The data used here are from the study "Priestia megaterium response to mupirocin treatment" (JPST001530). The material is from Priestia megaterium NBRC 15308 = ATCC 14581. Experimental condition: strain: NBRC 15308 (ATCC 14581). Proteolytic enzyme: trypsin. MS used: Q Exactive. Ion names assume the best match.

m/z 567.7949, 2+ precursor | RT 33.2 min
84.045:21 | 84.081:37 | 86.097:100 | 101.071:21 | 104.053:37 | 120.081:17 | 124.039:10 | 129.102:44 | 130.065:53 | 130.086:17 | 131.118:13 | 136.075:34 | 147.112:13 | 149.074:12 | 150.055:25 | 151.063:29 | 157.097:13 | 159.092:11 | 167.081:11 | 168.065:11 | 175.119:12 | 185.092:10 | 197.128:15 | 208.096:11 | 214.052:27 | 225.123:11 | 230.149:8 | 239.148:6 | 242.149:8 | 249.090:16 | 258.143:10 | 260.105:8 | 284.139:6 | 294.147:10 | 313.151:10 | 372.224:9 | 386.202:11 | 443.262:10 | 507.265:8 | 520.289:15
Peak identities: y1 = 147.112, b2 = 249.090, y1-H2O = 129.102, y1-NH3 = 130.086, y2-NH3 = 258.143, y3-NH3 = 386.202, b2-CH4SO = 185.092, b3-CH4SO = 313.151, imm E-H2O = 84.045, imm K-NH3 = 84.081, imm L/I = 86.097, imm Q = 101.071, imm M = 104.053
Putative peptide: TM[Oxidation]QIELQQK
Estimated probability: 90%
Could also be: -
Modifications: oxidation on M2
Molecular formula: C47H83N13O17S
Precursor mass error: +0.2 ppm
Intensity explained: 46%
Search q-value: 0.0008
Protein: UPF0342 protein BG04_2859 (BG04_2859, A0A0B6ASA0)
Species: Priestia megaterium
Neutral mass: 1133.575 Da